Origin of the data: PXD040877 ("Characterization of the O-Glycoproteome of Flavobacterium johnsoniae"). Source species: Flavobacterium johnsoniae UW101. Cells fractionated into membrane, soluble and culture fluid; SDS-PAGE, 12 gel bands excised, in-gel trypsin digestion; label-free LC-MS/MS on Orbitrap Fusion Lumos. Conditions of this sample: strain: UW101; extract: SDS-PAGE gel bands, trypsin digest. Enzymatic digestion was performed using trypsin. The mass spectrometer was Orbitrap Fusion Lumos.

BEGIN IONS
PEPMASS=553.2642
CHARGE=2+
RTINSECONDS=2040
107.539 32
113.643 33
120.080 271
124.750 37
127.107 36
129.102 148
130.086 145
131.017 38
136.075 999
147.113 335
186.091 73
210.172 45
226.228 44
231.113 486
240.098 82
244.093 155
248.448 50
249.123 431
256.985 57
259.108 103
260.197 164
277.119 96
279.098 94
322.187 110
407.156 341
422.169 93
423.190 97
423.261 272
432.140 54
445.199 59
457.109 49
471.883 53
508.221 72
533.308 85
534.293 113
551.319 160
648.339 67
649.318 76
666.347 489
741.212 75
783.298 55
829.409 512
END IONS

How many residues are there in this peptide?
It contains 8 residues.

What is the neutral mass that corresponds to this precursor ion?
That works out to 1104.514 Da: (m/z − 1.00728) × 2.

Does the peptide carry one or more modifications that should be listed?
No, nothing to report.

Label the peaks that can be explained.
120.08 = imm F | 129.10 = y1-H2O | 130.09 = y1-NH3 | 136.08 = imm Y | 147.11 = y1 | 244.09 = internal DQ | 249.12 = a2 | 259.11 = b2-H2O | 260.20 = y2 | 277.12 = b2 | 279.10 = internal YD | 407.16 = internal YDQ | 422.17 = b3-H2O | 423.26 = y3 | 533.31 = y4-H2O | 534.29 = y4-NH3 | 551.32 = y4 | 648.34 = y5-H2O | 649.32 = y5-NH3 | 666.35 = y5 | 829.41 = y6

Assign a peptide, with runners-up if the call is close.
EFYDQYLK
Posterior probability: 0.99

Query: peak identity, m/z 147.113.
mz=147.113; ion=y1; description=the last residue (K), charge 1+

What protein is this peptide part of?
Uncharacterized protein (Fjoh_0601, A5FMD1), residues 946 to 953.

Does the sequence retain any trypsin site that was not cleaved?
No.

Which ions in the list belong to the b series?
b2.